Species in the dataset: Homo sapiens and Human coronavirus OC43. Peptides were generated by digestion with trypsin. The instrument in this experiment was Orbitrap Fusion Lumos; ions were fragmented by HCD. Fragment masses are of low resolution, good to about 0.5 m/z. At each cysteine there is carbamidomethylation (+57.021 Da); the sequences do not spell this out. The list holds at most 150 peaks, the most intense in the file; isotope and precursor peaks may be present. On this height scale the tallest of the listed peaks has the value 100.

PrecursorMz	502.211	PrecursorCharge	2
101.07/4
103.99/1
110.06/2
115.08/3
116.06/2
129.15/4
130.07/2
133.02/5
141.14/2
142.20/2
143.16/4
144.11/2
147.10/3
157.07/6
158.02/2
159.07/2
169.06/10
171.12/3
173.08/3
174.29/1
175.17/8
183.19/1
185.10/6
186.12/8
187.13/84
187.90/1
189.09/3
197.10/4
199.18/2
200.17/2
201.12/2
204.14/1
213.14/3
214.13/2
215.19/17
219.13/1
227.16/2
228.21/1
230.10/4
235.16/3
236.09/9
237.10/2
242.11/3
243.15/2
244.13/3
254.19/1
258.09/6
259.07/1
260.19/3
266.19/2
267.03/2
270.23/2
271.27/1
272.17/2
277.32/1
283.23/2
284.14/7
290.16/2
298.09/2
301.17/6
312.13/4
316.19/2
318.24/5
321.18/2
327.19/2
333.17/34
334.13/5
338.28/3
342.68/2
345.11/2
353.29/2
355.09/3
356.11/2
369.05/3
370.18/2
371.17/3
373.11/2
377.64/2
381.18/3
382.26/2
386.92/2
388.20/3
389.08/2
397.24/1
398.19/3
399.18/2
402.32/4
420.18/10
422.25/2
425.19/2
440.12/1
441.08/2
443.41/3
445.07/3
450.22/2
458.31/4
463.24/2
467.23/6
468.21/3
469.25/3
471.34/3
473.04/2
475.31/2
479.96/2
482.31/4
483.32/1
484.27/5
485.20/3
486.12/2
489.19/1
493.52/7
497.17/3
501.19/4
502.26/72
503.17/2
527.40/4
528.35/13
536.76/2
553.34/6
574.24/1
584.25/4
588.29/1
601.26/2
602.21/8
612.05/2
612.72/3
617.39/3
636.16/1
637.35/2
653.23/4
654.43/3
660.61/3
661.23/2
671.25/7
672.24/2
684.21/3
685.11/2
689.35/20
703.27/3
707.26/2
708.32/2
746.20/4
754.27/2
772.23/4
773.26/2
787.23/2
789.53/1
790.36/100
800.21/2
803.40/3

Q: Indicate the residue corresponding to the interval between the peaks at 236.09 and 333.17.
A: Observed difference: 97.08. Matching residue: proline (P). Residue mass: 97.05.

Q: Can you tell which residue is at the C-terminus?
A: G, glycine.

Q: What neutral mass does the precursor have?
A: It comes to 1002.407 Da, via (m/z − 1.00728) × 2.

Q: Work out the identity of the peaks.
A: b2-NH3 (169.06), b2 (186.12), y2 (236.09), b3-NH3 (284.14), b3 (301.17), y3 (333.17), b4-NH3 (381.18), b4 (398.19), y4 (420.18), b5 (497.17), b6 (584.25), b7 (671.25), b7 isotope (672.24)

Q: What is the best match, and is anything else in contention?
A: GQDPVSSPCG 0.98

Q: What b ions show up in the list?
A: b2, b3, b4, b5, b6 and b7.

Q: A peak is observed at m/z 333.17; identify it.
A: m/z 333.17, ion y3, the last 3 residues (PCG), charge 1+.

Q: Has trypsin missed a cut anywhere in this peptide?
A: No site was missed.